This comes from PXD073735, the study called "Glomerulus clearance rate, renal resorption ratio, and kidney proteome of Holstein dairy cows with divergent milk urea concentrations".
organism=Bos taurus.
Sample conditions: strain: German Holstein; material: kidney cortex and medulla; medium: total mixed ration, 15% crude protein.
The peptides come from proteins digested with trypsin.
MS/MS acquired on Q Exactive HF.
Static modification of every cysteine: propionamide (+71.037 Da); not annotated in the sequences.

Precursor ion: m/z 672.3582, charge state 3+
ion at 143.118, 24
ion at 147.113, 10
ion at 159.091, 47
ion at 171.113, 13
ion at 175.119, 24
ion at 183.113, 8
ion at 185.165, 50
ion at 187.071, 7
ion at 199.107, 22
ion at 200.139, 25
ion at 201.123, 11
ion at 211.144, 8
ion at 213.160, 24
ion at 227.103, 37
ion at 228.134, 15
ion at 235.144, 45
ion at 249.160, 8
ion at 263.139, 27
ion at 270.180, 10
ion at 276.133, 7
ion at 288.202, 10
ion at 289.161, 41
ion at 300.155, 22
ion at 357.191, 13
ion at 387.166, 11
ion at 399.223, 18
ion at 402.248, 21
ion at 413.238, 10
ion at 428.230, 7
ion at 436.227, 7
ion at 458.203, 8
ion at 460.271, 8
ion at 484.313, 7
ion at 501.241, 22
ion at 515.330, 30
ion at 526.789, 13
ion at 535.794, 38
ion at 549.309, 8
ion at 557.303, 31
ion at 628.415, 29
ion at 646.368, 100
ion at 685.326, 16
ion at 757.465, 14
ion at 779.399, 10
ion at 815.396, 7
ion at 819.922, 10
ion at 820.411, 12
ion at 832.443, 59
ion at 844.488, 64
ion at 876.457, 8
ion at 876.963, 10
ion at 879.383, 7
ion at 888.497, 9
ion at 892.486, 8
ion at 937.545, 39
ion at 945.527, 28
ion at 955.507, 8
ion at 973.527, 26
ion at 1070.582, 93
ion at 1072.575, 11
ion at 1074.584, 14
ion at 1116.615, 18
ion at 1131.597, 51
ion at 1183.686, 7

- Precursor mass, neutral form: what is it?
  The calculation (m/z − 1.00728) × 3 returns 2014.053 Da.

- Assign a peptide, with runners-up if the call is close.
  AVWAEAGFLPESELLNLR (confident)

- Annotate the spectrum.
  y9 at 1070.582, y7 at 844.488, W immonium at 159.091, y9++ at 535.794, y4 at 515.330, y5 at 628.415, y8 at 973.527, a2 at 143.118, y1 at 175.119, y3 at 402.248, b7 at 685.326, y6 at 757.465, b2 at 171.113, y9-H2O++ at 526.789, b3 at 357.191, int(WAE) at 387.166, y2 at 288.202, int(WAEA) at 458.203, int(AGF) at 276.133, b4 at 428.230

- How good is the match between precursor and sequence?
  The m/z should be 672.3581 in theory, so the error is +0.2 ppm.

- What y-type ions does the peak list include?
  y1, y2, y3, y4, y5, y6, y7, y8 and y9.